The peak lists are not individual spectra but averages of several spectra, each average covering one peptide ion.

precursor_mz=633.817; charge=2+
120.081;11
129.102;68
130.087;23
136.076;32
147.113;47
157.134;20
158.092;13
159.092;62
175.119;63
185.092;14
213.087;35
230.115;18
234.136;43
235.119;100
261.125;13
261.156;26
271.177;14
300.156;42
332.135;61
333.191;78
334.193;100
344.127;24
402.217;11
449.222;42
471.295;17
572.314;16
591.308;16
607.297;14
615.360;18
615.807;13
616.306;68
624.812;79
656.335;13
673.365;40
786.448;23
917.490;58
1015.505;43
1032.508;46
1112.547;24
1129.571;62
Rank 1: HPDMLTSVRPN
Match probability: 0.99
PTMs: none
Formula: C53H87N17O17S
Theoretical neutral mass: 1265.6187 Da
Intensity explained: 43%
Order taken from the database: S7-R9, P10-N11
Identified fragments:
ion	m/z
y(2)-NH3	213.087
y(2)	230.115
b(2)	235.119
b(3)-H2O	332.135
internal-PDM	344.127
y(5)	572.314
parent-H2O^2	624.812
y(6)-NH3	656.335
y(6)	673.365
y(7)	786.448
y(8)	917.490
y(9)-NH3	1015.505
y(9)	1032.508
y(10)-NH3	1112.547
y(10)	1129.571

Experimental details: Sample source (organism): Escherichia coli. Method used for fragmentation: HCD.